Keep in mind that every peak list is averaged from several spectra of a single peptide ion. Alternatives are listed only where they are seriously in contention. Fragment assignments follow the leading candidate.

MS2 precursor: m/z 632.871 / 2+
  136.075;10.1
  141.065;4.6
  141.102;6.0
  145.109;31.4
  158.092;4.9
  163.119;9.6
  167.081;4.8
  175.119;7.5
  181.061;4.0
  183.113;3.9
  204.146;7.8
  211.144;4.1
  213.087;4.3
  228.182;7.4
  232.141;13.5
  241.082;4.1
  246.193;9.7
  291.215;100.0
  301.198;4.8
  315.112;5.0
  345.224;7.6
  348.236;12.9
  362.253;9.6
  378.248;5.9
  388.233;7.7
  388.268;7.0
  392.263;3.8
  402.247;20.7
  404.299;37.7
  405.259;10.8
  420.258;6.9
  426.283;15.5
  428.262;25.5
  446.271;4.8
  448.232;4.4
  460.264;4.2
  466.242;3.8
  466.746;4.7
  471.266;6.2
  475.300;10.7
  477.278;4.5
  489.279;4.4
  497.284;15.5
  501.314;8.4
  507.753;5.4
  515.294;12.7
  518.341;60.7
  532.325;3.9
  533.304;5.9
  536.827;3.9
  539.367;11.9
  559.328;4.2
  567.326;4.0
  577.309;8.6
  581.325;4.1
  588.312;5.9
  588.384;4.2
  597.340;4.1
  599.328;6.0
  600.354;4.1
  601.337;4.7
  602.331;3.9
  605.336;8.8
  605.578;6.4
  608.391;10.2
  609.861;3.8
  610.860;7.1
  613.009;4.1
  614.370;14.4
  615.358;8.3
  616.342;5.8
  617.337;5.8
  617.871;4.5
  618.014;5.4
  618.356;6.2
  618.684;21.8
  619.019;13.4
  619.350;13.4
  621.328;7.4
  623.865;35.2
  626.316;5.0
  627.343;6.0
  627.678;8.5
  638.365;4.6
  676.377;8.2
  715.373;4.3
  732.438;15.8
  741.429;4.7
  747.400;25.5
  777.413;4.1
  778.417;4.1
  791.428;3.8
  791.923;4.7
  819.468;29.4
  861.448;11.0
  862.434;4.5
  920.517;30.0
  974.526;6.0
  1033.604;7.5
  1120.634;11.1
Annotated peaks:
291.215,y1 +K(+144.10)
404.299,y2 +L
518.341,y3 +N
732.438,y5 +VD
819.468,y6 +S
920.517,y7 +T
1033.604,y8 +I
232.141,b1 +(+144.10)-S
345.224,b2 +I
446.271,b3 +T
533.304,b4 +S
747.400,b6 +VD
861.448,b7 +N
974.526,b8 +L
501.314,y3-NH3
615.358,y4-H2O
616.342,y4-NH3
428.262,b3-H2O
515.294,b4-H2O
204.146,a1
623.865,precursor-H2O++
145.109,whole tag
ID: (+144.10)-SITSVDNLK(+144.10)
Reliability: 0.99
PTMs: an iTRAQ 4-plex tag on the N-terminus and an iTRAQ 4-plex tag on K9
Formula: C49[13C]6H97N13[15N]2O18
Theoretical neutral mass: 1263.7278 Da

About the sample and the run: Sample from Plasmodium falciparum. The peptide ions were fragmented by HCD.